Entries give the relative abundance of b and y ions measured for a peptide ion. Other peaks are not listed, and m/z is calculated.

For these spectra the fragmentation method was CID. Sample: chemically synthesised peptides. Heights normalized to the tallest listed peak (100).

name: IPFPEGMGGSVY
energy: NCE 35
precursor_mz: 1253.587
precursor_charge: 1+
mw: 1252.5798
MZ: [358.213, 368.182, 425.203, 455.265, 482.225, 584.308, 613.265, 641.329, 670.286, 772.370, 799.329, 829.391, 886.413, 896.382, 973.445, 1043.450, 1072.513, 1140.503]
intensity: [1, 1, 2, 1, 1, 11, 3, 4, 6, 12, 2, 5, 6, 100, 12, 28, 50, 25]
assignment: ["b3", "y3", "y4", "b4", "y5", "b5", "y6", "b6", "y7", "b7", "y8", "b8", "b9", "y9", "b10", "y10", "b11", "y11"]

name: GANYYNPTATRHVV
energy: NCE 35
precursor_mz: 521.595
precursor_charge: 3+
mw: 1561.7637
MZ: [217.155, 243.109, 306.185, 341.703, 354.214, 392.227, 406.172, 440.754, 497.775, 510.315, 569.235, 579.307, 611.362, 660.838, 673.815, 682.399, 683.278, 717.860, 723.350, 753.378, 780.331, 783.447, 880.500, 881.379, 994.543, 1157.606, 1434.712]
intensity: [1, 4, 1, 1, 1, 1, 12, 7, 19, 11, 1, 79, 1, 31, 1, 2, 1, 100, 2, 1, 1, 1, 1, 1, 1, 1, 1]
assignment: ["y2", "b3", "y5 2+", "y6 2+", "y3", "y7 2+", "b4", "y8 2+", "y9 2+", "y4", "b5", "y10 2+", "y5", "y11 2+", "b12 2+", "y6", "b6", "y12 2+", "b13 2+", "y13 2+", "b7", "y7", "y8", "b8", "y9", "y10", "y12"]

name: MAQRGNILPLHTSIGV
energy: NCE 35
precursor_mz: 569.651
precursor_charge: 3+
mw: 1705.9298
MZ: [175.108, 203.085, 244.126, 288.192, 307.169, 329.658, 331.143, 363.711, 375.224, 386.200, 412.237, 442.742, 468.779, 476.271, 487.245, 491.269, 525.321, 544.266, 547.811, 582.343, 613.330, 616.340, 658.309, 688.904, 710.380, 726.414, 766.922, 771.393, 788.452, 795.433, 823.467, 884.477, 936.551, 981.530, 1049.635, 1231.673]
intensity: [4, 1, 1, 3, 1, 2, 1, 2, 1, 19, 23, 62, 10, 3, 4, 4, 6, 9, 5, 1, 1, 2, 2, 2, 9, 3, 48, 16, 7, 36, 100, 9, 4, 1, 1, 1]
assignment: ["y2", "b2", "b4 2+", "y3", "y6 2+", "b6 2+", "b3", "y7 2+", "y4", "b7 2+", "y8 2+", "b8 2+", "y9 2+", "y5", "b4", "b9 2+", "y10 2+", "b5", "b10 2+", "y11 2+", "y6", "b11 2+", "b6", "y13 2+", "b13 2+", "y7", "b14 2+", "b7", "y15 2+", "b15 2+", "y8", "b8", "y9", "b9", "y10", "b11"]